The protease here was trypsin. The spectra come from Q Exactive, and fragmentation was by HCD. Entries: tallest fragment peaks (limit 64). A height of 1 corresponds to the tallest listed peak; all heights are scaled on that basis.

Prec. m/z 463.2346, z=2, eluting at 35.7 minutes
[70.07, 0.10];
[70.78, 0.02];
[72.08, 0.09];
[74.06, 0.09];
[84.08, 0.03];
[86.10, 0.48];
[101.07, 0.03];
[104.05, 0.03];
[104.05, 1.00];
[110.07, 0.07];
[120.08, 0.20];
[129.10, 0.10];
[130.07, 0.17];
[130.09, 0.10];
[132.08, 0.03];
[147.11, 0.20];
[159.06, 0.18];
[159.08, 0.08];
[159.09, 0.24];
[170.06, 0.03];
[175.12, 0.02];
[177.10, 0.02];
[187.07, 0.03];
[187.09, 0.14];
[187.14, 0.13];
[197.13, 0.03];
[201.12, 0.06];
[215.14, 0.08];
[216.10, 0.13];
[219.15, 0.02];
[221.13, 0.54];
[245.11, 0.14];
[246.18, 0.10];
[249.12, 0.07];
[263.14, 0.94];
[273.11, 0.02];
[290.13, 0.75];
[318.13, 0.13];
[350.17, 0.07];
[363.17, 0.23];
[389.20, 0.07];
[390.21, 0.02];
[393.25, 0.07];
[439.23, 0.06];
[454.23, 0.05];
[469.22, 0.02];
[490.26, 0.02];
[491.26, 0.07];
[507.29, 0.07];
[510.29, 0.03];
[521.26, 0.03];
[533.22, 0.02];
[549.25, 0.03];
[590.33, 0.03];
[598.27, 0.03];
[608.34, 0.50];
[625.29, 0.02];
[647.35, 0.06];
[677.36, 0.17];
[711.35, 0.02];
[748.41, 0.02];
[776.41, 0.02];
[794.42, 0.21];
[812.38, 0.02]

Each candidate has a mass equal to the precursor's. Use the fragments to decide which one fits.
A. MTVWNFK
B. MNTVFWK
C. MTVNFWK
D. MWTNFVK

Best fit: D

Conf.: high, 99%
Peak identities: imm V 72.08, imm T 74.06, imm K-NH3 84.08, imm M 104.05, imm F 120.08, y1-H2O+ 129.10, y1-NH3+ 130.09, y1+ 147.11, imm W 159.09, TN internal 216.10, y2+ 246.18, a2+ 290.13, b2+ 318.13, TNF internal 363.17, y6-NH3++ 389.20, y3+ 393.25, y4-NH3+ 490.26, y4+ 507.29, b4+ 533.22, WTNF internal 549.25, y5-H2O+ 590.33, y5+ 608.34, y6-H2O+ 776.41, y6+ 794.42